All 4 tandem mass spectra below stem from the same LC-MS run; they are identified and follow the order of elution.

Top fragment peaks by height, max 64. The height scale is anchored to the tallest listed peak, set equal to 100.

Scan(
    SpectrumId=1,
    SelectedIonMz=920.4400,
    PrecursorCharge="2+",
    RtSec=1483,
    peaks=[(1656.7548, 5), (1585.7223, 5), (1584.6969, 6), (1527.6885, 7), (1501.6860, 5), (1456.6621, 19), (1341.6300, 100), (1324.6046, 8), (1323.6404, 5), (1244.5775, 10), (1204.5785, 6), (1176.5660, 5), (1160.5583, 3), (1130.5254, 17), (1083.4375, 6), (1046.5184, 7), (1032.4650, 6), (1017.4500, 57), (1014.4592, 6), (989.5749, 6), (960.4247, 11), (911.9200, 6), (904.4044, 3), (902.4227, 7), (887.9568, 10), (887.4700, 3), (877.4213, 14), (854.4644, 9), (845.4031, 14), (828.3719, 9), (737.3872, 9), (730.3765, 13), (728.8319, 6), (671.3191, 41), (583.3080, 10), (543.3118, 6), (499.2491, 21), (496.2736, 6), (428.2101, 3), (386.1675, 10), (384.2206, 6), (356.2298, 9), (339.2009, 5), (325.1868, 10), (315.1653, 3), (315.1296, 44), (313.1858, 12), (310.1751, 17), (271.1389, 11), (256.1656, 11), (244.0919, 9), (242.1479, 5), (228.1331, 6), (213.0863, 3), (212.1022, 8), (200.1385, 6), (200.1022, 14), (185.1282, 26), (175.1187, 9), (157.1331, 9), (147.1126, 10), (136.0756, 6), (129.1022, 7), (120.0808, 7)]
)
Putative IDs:
1. LAAGADPNLGDDFSSVYK	99%
Fragment matches: 120.0808 (immonium F); 129.1022 (y1-H2O); 136.0756 (immonium Y); 147.1126 (y1); 157.1331 (a2); 185.1282 (b2); 200.1022 (int AAG); 200.1385 (int NL-CO); 212.1022 (int PN); 213.0863 (int DP); 228.1331 (int NL); 244.0919 (int GAD); 256.1656 (b3); 271.1389 (int AAGA); 310.1751 (y2); 313.1858 (b4); 315.1296 (int AGAD); 325.1868 (int PNL); 356.2298 (a5); 384.2206 (b5); 496.2736 (y4); 499.2491 (b6); 583.3080 (y5); 671.3191 (y12^2); 728.8319 (y13^2); 730.3765 (y6); 828.3719 (y16^2); 845.4031 (y7); 911.9200 (p-NH3^2); 960.4247 (y8); 1017.4500 (y9); 1130.5254 (y10); 1244.5775 (y11); 1324.6046 (y12-NH3); 1341.6300 (y12); 1456.6621 (y13); 1527.6885 (y14)

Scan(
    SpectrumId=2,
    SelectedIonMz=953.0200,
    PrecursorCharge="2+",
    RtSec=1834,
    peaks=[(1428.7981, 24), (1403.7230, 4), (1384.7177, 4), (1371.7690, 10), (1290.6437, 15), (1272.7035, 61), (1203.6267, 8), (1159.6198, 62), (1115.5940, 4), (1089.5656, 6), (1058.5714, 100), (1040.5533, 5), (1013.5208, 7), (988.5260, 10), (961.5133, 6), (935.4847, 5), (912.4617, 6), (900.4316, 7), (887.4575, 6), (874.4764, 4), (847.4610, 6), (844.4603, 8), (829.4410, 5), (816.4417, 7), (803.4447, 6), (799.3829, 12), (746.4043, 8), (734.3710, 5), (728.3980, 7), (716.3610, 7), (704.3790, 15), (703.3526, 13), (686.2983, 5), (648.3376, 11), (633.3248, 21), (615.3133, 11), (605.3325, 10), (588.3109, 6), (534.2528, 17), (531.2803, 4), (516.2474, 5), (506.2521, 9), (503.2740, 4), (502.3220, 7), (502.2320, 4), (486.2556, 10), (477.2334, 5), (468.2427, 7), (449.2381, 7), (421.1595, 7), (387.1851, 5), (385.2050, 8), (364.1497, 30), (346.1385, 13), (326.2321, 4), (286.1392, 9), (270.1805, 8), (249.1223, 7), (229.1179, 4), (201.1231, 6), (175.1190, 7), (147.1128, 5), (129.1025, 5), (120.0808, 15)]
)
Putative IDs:
1. FTDLGVLTPSAVSDELIK	99%
Fragment matches: 120.0808 (immonium F); 129.1025 (y1-H2O); 147.1128 (y1); 201.1231 (int DL-CO); 229.1179 (int DL); 249.1223 (b2); 270.1805 (int LGV); 286.1392 (int DLG); 346.1385 (b3-H2O); 364.1497 (b3); 385.2050 (int DLGV); 387.1851 (int TDLG); 449.2381 (a4); 477.2334 (b4); 502.3220 (y4); 516.2474 (b5-H2O); 534.2528 (b5); 605.3325 (a6); 615.3133 (b6-H2O); 633.3248 (b6); 704.3790 (y6); 728.3980 (b7-H2O); 746.4043 (b7); 803.4447 (y7); 829.4410 (b8-H2O); 847.4610 (b8); 874.4764 (y8); 961.5133 (y9); 1013.5208 (b10-H2O); 1040.5533 (y10-H2O); 1058.5714 (y10); 1159.6198 (y11); 1272.7035 (y12); 1371.7690 (y13); 1403.7230 (b14); 1428.7981 (y14)

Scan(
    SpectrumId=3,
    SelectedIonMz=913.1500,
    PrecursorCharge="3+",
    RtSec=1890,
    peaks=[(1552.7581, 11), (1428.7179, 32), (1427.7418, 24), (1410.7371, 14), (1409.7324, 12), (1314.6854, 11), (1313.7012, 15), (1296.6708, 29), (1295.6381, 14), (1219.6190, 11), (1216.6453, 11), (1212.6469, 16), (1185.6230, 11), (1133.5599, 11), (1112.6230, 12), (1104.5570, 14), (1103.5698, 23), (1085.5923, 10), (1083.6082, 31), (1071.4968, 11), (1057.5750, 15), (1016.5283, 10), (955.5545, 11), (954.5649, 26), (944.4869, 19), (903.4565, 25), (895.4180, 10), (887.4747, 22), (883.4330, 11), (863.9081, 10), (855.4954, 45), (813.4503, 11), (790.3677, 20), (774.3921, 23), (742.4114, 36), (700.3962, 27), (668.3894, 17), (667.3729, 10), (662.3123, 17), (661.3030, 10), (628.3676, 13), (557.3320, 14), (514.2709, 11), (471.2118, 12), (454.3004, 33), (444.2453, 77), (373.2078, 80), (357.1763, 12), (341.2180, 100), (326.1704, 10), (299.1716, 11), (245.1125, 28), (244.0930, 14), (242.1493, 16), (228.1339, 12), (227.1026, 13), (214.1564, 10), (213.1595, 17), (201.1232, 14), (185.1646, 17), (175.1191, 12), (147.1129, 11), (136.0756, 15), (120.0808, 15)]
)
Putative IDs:
1. LVQLPLDSENSINTEEVINAIAPEK isolated at M+1	85%
Fragment matches: 147.1129 (y1); 185.1646 (a2); 201.1232 (int SI); 213.1595 (b2); 214.1564 (int QL-CO); 227.1026 (int PE); 228.1339 (int VQ); 242.1493 (int QL); 244.0930 (int EN); 299.1716 (int INA); 326.1704 (int PLD); 341.2180 (b3); 373.2078 (y3); 444.2453 (y4); 454.3004 (b4); 557.3320 (y5); 628.3676 (y6); 742.4114 (y7); 855.4954 (y8); 954.5649 (y9); 1083.6082 (y10); 1133.5599 (y21-NH3^2); 1212.6469 (y11); 1296.6708 (y12-NH3); 1313.7012 (y12); 1409.7324 (y13-H2O); 1410.7371 (y13-H2O M+1); 1427.7418 (y13)

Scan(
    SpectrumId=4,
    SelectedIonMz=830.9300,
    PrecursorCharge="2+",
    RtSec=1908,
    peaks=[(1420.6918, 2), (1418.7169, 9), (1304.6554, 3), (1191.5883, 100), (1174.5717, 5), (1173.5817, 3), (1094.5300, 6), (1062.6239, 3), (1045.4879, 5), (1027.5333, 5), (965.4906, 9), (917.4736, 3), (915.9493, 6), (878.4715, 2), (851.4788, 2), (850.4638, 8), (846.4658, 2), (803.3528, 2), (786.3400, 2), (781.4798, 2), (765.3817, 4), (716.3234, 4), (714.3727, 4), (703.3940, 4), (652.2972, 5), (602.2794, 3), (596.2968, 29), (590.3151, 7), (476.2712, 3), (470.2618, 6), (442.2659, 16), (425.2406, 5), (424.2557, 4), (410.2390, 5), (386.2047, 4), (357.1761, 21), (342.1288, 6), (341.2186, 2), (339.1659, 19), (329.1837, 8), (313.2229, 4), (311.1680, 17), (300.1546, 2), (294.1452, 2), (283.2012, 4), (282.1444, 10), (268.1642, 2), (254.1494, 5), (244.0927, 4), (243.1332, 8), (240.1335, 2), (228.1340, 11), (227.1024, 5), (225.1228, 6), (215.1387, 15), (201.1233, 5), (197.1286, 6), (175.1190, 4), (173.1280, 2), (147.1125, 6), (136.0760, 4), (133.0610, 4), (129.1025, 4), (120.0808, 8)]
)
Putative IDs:
1. ELGGLPEDFLNSLEK	99%
Fragment matches: 120.0808 (immonium F); 129.1025 (y1-H2O); 147.1125 (y1); 173.1280 (int SL-CO); 201.1233 (int SL); 215.1387 (a2); 225.1228 (b2-H2O); 227.1024 (int PE); 228.1340 (int LN); 243.1332 (b2); 268.1642 (int GLP); 282.1444 (b3-H2O); 300.1546 (b3); 329.1837 (a4); 339.1659 (b4-H2O); 341.2186 (int LGGL); 342.1288 (int PED); 357.1761 (b4); 442.2659 (a5); 470.2618 (b5); 476.2712 (y4); 590.3151 (y5); 596.2968 (y10^2); 602.2794 (int PEDFL); 703.3940 (y6); 716.3234 (int PEDFLN); 850.4638 (y7); 965.4906 (y8); 1094.5300 (y9); 1173.5817 (y10-H2O); 1174.5717 (y10-NH3); 1191.5883 (y10); 1304.6554 (y11); 1418.7169 (y13)

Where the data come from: Species of origin: Homo sapiens. Sample conditions: run type: fraction series; strain: HEK293; material: cells; fraction: 04. MS/MS fragmentation: HCD.